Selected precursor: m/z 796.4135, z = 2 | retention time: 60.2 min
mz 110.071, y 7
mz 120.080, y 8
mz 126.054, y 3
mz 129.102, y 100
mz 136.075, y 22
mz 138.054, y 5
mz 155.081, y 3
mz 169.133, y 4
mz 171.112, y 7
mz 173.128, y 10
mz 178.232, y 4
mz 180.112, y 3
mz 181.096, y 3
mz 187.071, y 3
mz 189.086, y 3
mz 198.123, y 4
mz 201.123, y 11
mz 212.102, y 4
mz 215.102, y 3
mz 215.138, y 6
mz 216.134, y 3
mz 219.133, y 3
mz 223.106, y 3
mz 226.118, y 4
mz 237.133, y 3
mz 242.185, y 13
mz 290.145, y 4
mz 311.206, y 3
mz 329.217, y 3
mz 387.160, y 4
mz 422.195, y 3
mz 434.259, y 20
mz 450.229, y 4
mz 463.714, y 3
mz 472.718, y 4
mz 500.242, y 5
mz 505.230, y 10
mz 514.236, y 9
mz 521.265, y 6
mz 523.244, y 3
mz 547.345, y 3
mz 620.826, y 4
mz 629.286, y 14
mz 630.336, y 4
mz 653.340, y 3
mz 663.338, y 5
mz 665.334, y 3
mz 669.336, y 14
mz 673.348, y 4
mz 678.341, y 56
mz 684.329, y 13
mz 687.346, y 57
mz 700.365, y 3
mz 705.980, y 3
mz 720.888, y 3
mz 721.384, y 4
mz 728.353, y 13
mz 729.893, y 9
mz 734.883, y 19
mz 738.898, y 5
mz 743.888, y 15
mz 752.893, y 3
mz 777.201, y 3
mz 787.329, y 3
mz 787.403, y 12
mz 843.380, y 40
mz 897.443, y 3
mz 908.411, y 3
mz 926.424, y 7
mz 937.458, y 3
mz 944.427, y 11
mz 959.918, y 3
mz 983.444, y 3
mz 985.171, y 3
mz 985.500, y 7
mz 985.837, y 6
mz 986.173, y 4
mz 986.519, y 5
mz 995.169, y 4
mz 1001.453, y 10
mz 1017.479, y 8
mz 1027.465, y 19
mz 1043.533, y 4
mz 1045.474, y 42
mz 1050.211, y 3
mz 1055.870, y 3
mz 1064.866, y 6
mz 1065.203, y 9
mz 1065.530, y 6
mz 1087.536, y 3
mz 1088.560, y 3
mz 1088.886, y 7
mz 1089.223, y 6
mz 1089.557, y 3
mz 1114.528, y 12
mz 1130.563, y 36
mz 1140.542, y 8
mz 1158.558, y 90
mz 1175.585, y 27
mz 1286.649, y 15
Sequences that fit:
1. DRDLEVDTTLKSLS (confidence 99%)
Theoretical neutral mass: 1590.8101 Da
Share of listed intensity explained: 57%
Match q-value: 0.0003
Protein's organism: Homo sapiens
Observed mass: 1590.812 Da
Ions assigned: int. KS-H2O 198.12; y2-H2O 201.12; int. VD 215.10; int. TL 215.14; int. KS 216.13; y2 219.13; int. LK 242.19; int. LKS-H2O 311.21; int. LKS 329.22; b3 387.16; b7++ 422.20; y4 434.26; b8-H2O++ 463.71; b8++ 472.72; b4 500.24; b9-H2O++ 514.24; b9++ 523.24; y5 547.35; b5 629.29; b12-H2O++ 678.34; b12++ 687.35; b6 728.35; y13-H2O++ 729.89; b13-H2O++ 734.88; y13++ 738.90; b13++ 743.89; parent-H2O++ 787.40; b7 843.38; b8-H2O 926.42; b8 944.43; a9 1017.48; b9-H2O 1027.47; b9 1045.47; a10 1130.56; b10-H2O 1140.54; b10 1158.56; b11 1286.65

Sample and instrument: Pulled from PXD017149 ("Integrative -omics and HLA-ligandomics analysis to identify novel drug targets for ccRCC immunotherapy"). Source organism: Homo sapiens. Experimental condition: material: tumor tissue; clinical group: clear cell renal cell carcinoma; extract: HLA class II peptides (Tü39 and L243 immunoprecipitation). No digest: the peptides were measured without adding a protease. Instrument: LTQ Orbitrap, HCD.